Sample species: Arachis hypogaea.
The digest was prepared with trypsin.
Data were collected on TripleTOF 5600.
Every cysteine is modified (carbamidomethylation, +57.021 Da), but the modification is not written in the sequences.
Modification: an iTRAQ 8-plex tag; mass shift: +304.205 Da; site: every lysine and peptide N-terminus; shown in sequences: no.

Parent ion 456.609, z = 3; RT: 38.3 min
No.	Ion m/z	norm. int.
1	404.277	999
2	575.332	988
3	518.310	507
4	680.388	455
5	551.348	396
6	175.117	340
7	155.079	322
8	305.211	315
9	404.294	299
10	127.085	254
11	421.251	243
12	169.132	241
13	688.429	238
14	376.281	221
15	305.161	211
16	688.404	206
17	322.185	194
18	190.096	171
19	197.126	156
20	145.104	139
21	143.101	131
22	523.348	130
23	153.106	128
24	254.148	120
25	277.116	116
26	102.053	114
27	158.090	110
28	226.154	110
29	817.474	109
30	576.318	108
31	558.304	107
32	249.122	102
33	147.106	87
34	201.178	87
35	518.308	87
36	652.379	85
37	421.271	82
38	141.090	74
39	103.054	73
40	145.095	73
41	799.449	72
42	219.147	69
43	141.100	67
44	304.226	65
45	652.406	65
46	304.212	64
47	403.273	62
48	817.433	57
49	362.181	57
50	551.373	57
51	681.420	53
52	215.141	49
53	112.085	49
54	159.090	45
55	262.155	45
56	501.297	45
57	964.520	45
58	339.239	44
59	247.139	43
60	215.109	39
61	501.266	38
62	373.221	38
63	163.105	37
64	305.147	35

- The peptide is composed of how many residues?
  9 amino acid residues.

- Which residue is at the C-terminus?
  R, that is, arginine.

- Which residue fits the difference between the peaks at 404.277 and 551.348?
  Observed difference: 147.071. Matching residue: phenylalanine (F). Residue mass: 147.068.

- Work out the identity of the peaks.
  175.117	y1
322.185	y2
421.251	y3
518.308	y4
575.332	y5
688.404	y6
964.520	y8
404.277	b1
551.348	b2
680.388	b3
158.090	y1-NH3
305.161	y2-NH3
558.304	y5-NH3
799.449	y7-H2O
376.281	a1
523.348	a2
652.406	a3
127.085	GP-CO internal
155.079	GP internal
169.132	PV-CO internal
197.126	PV internal
249.122	FE-CO internal
254.148	GPV internal
277.116	FE internal
102.053	E immonium
112.085	R-NH3 immonium
305.211	cleaved tag

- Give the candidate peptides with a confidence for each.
  VFEIGPVFR, near certain

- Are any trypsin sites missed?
  No missed sites.

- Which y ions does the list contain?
  y1, y2, y3, y4, y5, y6 and y8.

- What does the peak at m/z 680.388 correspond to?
  The signal at m/z 680.388 is annotated b3: the first 3 residues (VFE), charge 1+.